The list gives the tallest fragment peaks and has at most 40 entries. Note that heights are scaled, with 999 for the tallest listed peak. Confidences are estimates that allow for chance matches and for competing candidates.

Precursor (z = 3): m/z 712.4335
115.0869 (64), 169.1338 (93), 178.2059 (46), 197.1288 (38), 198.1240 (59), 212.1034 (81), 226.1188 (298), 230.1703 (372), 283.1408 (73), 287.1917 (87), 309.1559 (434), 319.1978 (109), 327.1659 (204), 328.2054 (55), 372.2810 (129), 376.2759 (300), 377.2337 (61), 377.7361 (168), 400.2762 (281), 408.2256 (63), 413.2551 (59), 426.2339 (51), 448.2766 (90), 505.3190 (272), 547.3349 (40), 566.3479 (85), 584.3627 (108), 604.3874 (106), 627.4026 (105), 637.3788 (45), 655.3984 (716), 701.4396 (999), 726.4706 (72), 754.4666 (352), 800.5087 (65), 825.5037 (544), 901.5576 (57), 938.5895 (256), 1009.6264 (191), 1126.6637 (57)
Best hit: (+229.16)-GLPSAVALAPQTVPVEK(+229.16), 99%
Mods: a TMT 6/10/11-plex tag on the N-terminus and a TMT 6/10/11-plex tag on K17
Formula: C92[13C]8H169N21[15N]2O27
Monoisotopic mass: 2134.2767 Da
Precursor error: +0.9 ppm
Precursor neutral mass: 2134.279 Da
Fragment ions: 376.28 = y1, 505.32 = y2, 604.39 = y3, 701.44 = y4, 800.51 = y5, 901.56 = y6, 1126.66 = y8, 287.19 = b1, 400.28 = b2, 584.36 = b4, 655.40 = b5, 754.47 = b6, 825.50 = b7, 938.59 = b8, 1009.63 = b9, 566.35 = b4-18, 372.28 = a2, 627.40 = a5, 726.47 = a6, 169.13 = internal VP-28, 197.13 = internal VP, 198.12 = internal PQ-28, 226.12 = internal PQ, 309.16 = internal PQT-18, 327.17 = internal PQT, 426.23 = internal PQTV, 230.17 = intact tag

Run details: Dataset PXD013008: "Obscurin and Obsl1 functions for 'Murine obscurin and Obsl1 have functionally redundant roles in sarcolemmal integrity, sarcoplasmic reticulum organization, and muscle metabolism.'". The analysed material came from Mus musculus. Conditions of this sample: run type: fraction series; material: soleus muscle. Cleavage enzyme: trypsin. These are HCD spectra acquired on LTQ Orbitrap Elite.